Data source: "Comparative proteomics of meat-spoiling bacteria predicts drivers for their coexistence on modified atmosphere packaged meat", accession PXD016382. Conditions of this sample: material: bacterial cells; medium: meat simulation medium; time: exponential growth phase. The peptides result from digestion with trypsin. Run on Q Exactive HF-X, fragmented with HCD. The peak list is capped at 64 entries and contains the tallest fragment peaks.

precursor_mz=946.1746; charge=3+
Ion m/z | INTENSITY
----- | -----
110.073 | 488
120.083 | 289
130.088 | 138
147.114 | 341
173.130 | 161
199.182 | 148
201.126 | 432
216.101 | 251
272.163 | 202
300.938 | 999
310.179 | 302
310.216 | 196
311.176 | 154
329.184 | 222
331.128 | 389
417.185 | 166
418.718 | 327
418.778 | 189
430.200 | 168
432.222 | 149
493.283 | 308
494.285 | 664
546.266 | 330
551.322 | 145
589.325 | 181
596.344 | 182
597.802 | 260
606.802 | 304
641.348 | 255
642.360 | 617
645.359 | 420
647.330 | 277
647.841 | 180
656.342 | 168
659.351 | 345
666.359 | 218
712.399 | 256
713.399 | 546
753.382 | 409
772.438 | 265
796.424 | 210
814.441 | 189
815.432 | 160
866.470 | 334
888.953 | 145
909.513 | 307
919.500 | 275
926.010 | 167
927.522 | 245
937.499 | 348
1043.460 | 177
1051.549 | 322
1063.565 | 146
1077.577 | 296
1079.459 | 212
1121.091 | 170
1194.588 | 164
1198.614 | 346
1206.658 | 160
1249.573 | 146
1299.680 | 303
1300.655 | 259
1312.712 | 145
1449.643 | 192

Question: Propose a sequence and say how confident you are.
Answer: TVAPNLSQGDQTVLLTFNALSDQLYK
Match confidence: 99%

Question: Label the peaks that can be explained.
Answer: 120.083 = immonium F, 130.088 = y1-NH3, 147.114 = y1, 173.130 = a2, 201.126 = b2, 272.163 = b3, 310.179 = y2, 311.176 = internal-LSQ-H2O, 329.184 = internal-LSQ, 331.128 = internal-SDQ, 551.322 = y4, 596.344 = b6, 666.359 = y5, 753.382 = y6, 866.470 = y7, 919.500 = y8-H2O, 927.522 = y16²⁺, 937.499 = y8, 1051.549 = y9, 1077.577 = y19²⁺, 1121.091 = y20²⁺, 1194.588 = b12-H2O, 1198.614 = y10, 1299.680 = y11